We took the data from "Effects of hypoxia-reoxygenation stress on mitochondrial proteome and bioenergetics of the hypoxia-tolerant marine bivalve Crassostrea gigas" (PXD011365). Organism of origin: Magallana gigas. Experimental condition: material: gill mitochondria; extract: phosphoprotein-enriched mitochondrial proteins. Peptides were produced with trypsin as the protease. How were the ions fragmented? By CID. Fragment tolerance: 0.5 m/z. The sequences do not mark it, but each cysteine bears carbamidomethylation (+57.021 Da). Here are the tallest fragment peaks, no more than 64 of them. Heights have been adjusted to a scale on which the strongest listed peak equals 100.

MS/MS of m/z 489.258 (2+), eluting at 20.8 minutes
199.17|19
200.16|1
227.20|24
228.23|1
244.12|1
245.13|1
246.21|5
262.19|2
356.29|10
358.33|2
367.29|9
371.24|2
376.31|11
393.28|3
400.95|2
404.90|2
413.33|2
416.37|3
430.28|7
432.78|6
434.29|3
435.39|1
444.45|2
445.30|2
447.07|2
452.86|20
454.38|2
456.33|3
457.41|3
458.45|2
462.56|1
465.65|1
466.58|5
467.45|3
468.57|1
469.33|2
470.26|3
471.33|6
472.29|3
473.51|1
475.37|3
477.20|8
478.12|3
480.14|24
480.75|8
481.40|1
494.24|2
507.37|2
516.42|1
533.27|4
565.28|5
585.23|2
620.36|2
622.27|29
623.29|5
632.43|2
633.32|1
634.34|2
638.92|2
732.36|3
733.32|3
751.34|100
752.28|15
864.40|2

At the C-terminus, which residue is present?
R, arginine.

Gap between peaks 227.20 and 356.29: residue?
A residue mass of 129.04, that of glutamate (E), matches the observed gap of 129.09.

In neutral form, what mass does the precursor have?
First m/z − 1.00728, then × 2: 976.501 Da.

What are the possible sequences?
IIEGATM(+15.99)AR [very strong]

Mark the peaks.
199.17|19 [a2]
200.16|1 [?]
227.20|24 [b2]
228.23|1 [?]
244.12|1 [?]
245.13|1 [?]
246.21|5 [y2]
262.19|2 [?]
356.29|10 [b3]
358.33|2 [?]
367.29|9 [y7-H2O²⁺]
371.24|2 [?]
376.31|11 [y7²⁺]
393.28|3 [y3]
400.95|2 [?]
404.90|2 [?]
413.33|2 [b4]
416.37|3 [?]
430.28|7 [?]
432.78|6 [y8²⁺]
434.29|3 [?]
435.39|1 [?]
444.45|2 [?]
445.30|2 [?]
447.07|2 [?]
452.86|20 [?]
454.38|2 [?]
456.33|3 [a5]
457.41|3 [?]
458.45|2 [?]
462.56|1 [?]
465.65|1 [?]
466.58|5 [?]
467.45|3 [?]
468.57|1 [?]
469.33|2 [?]
470.26|3 [?]
471.33|6 [?]
472.29|3 [?]
473.51|1 [?]
475.37|3 [?]
477.20|8 [y4-NH3]
478.12|3 [y4-NH3 M+1]
480.14|24 [parent-H2O²⁺]
480.75|8 [?]
481.40|1 [?]
494.24|2 [y4]
507.37|2 [?]
516.42|1 [?]
533.27|4 [?]
565.28|5 [y5]
585.23|2 [?]
620.36|2 [?]
622.27|29 [y6]
623.29|5 [y6 M+1]
632.43|2 [?]
633.32|1 [?]
634.34|2 [?]
638.92|2 [?]
732.36|3 [b7]
733.32|3 [y7-H2O]
751.34|100 [y7]
752.28|15 [y7 M+1]
864.40|2 [?]

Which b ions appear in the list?
b2, b3, b4 and b7.

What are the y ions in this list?
y2, y3, y4, y5, y6, y7 and y8.

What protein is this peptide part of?
Dihydrolipoamide acetyltransferase component of pyruvate dehydrogenase complex (A0A8W8IKB9), residues 461 to 469 (shared; other genes: 4).

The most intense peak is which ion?
Assignment for m/z 751.34: y7, i.e. the last 7 residues (EGATMAR), charge 1+.